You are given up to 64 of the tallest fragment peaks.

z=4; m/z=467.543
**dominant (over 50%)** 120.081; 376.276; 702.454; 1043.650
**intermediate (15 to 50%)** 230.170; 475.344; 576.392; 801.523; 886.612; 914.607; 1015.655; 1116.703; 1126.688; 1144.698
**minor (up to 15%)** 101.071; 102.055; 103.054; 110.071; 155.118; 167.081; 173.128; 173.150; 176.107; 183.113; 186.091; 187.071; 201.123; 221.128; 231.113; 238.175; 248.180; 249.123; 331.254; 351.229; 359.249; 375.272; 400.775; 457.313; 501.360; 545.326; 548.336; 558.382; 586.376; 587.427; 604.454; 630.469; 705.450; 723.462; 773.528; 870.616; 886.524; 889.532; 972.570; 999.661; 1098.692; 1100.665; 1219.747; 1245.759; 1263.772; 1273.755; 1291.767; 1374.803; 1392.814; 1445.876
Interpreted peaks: 376.276 = y1 +K[TMT6plex] | 475.344 = y2 +V | 238.175 = y2++ | 576.392 = y3 +T | 723.462 = y4 +F | 587.427 = b1 +[TMT6plex]-K[TMT6plex] | 702.454 = b2 +D | 801.523 = b3 +V | 914.607 = b4 +L | 1043.650 = b5 +E | 1144.698 = b6 +T | 1291.767 = b7 +F | 1392.814 = b8 +T | 359.249 = y1-NH3 | 558.382 = y3-H2O | 705.450 = y4-H2O | 1126.688 = b6-H2O | 1273.755 = b7-H2O | 1374.803 = b8-H2O | 773.528 = a3 | 886.612 = a4 | 1015.655 = a5 | 1116.703 = a6 | 1263.772 = a7 | 173.128 = int(TV-CO) | 183.113 = int(TV-H2O) | 201.123 = int(TV) | 221.128 = int(TF-CO) | 231.113 = int(TF-H2O) | 249.123 = int(TF) | 102.055 = imm. E | 120.081 = imm. F | 230.170 = cleaved tag
Peptide call: [TMT6plex]-K[TMT6plex]DVLETFTVK[TMT6plex]
Chance of being right: 99%
Alternative assignments: -
Mods: a TMT 6/10/11-plex tag on the N-terminus, a TMT 6/10/11-plex tag on K1 and a TMT 6/10/11-plex tag on K10
Molecular formula: C78[13C]12H150N15[15N]3O23
Calculated mass: 1866.1435 Da
Intensity explained: 91%
Bonds covered: 9 of 9
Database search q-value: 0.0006
Protein match: CD9 antigen (CD9, P21926)
Protein positions: 170-179
Precursor neutral mass: 1866.143 Da

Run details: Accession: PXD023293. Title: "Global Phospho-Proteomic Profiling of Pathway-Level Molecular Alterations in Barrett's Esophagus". The material is from Homo sapiens. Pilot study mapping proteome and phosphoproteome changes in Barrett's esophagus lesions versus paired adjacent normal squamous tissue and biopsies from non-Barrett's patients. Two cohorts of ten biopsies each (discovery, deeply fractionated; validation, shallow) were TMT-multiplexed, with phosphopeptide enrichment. Sample conditions: material: esophageal biopsy; multiplexed: Barrett's esophagus, paired adjacent normal and non-Barrett's control biopsies. The proteins had been digested by trypsin. MS used: Q Exactive HF-X. Processing: isotope clusters collapsed and converted to charge 1; other peaks left as measured.